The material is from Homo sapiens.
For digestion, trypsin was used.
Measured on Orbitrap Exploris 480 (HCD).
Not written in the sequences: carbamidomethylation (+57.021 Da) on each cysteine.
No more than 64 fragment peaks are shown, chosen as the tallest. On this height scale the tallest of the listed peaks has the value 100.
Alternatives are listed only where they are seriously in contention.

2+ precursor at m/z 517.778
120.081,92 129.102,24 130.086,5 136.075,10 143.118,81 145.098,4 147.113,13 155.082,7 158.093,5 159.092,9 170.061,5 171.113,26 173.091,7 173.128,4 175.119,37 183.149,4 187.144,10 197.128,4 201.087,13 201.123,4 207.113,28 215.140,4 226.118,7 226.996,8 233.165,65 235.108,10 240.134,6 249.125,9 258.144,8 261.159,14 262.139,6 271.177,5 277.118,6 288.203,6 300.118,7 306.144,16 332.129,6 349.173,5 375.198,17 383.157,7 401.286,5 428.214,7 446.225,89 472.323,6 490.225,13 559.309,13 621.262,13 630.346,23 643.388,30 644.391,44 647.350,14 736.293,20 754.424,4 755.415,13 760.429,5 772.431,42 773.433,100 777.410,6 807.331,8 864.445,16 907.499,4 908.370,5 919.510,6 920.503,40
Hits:
1. GISFAIPSDK	99%
Molecular formula: C47H75N11O15 | Share of listed intensity explained: 44% | Bond coverage: 8 of 9 | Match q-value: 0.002 | Protein: Serine protease HTRA1 (HTRA1, Q92743) | Protein positions: 350-359 | Protein's organism: Homo sapiens | Precursor neutral mass: 1033.541 Da | Specificity: one end was not made by the enzyme
What each peak is:
y1	147.113
y2	262.139
y3	349.173
y4	446.225
y5	559.309
y6	630.346
y7	777.410
y8	864.445
b2	171.113
b3	258.144
y1-H2O	129.102
y1-NH3	130.086
y4-H2O	428.214
b3-H2O	240.134
b8-H2O	755.415
a2	143.118
internal IS-CO	173.128
internal IS	201.123
internal SF-CO	207.113
internal SF	235.108
internal PSD	300.118
internal SFA	306.144
immonium F	120.081